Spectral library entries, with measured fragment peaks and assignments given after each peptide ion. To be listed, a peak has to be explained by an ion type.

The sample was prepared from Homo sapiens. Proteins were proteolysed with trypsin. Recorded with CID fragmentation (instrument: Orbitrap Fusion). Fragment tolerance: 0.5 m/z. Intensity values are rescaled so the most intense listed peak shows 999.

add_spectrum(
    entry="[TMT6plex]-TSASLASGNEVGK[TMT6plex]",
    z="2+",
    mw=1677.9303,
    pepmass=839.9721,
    peak_list=[(331.24,129,"b1"),(376.28,320,"y1"),(418.32,176,"b2"),(433.34,539,"y2"),(489.31,256,"b3"),(532.36,370,"y3"),(558.32,105,"b4-H2O"),(576.29,574,"b4"),(643.30,104,"y4-H2O"),(661.32,334,"y4"),(671.27,221,"b5-H2O"),(689.36,568,"b5"),(760.33,720,"b6"),(761.37,183,"b6 13C"),(775.28,140,"y5"),(831.02,924,"prec-H2O++"),(832.33,248,"y6"),(847.26,116,"b7"),(919.26,779,"y7"),(920.37,139,"y7 13C"),(990.46,999,"y8"),(1147.25,445,"b10"),(1148.29,113,"b10 13C"),(1190.38,435,"y10"),(1191.38,104,"y10 13C"),(1261.40,152,"y11"),(1348.54,309,"y12")]
)
Chance of being right: 99%

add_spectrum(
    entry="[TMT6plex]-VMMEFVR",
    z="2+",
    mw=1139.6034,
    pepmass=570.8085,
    peak_list=[(175.17,162,"y1"),(257.14,50,"y2-NH3"),(301.26,121,"a1"),(329.29,187,"b1"),(404.23,60,"y3-NH3"),(421.28,433,"y3"),(422.26,63,"y3 13C"),(460.28,131,"b2"),(562.11,490,"prec-H2O++"),(591.31,130,"b3"),(681.35,112,"y5"),(682.40,52,"y5 13C"),(720.42,999,"b4"),(812.29,453,"y6"),(813.42,90,"y6 13C"),(867.46,732,"b5")]
)
Chance of being right: 99%

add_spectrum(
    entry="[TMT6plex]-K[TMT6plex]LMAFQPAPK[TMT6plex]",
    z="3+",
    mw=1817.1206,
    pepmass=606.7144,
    peak_list=[(376.33,178,"y1"),(377.33,26,"y1 13C"),(416.42,100,"b3++"),(452.00,123,"b4++"),(473.37,315,"y2"),(474.29,63,"y2 13C"),(494.25,41,"y7++"),(525.52,214,"b5++"),(544.27,65,"y3"),(589.61,999,"b6++"),(638.00,44,"b7++"),(641.39,414,"y4"),(642.49,74,"y4 13C"),(673.54,212,"b8++"),(722.03,29,"b9++")]
)
Chance of being right: 99%